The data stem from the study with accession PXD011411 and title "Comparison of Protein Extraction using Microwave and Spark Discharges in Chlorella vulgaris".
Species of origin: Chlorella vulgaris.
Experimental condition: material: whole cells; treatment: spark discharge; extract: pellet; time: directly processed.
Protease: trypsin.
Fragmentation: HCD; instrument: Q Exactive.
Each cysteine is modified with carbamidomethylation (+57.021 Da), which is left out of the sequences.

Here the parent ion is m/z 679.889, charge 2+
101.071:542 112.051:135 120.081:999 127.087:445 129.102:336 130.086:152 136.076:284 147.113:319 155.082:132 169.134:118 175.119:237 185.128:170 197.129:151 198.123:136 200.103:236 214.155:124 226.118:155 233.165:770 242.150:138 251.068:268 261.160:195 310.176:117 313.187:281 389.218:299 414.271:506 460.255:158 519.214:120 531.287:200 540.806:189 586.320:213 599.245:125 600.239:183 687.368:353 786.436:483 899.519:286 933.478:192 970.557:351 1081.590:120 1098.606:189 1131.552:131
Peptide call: FIQAIVTGDGPIK, almost certain
Formula: C63H103N15O18; Calculated mass: 1357.7606 Da; Explained intensity: 76%; Cleavages seen: 8 of 12; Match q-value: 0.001; Protein's organism: Chlorella vulgaris; Precursor neutral mass: 1357.763 Da; Order taken from the database: F1-I2, G8-D9, G10-I12
Fragment assignments: [(101.071, "imm Q"), (120.081, "imm F"), (127.087, "int. GP-CO"), (129.102, "y_1-H2O"), (130.086, "y_1-NH3"), (147.113, "y_1"), (155.082, "int. GP"), (185.128, "int. AI"), (200.103, "int. QA"), (214.155, "int. IQ-CO"), (233.165, "a_2"), (242.150, "int. IQ"), (261.160, "b_2"), (313.187, "int. IQA"), (389.218, "b_3"), (414.271, "y_4"), (460.255, "b_4"), (540.806, "y_11-H2O(2+)"), (586.320, "y_6"), (687.368, "y_7"), (786.436, "y_8"), (899.519, "y_9"), (970.557, "y_10"), (1081.590, "y_11-NH3"), (1098.606, "y_11")]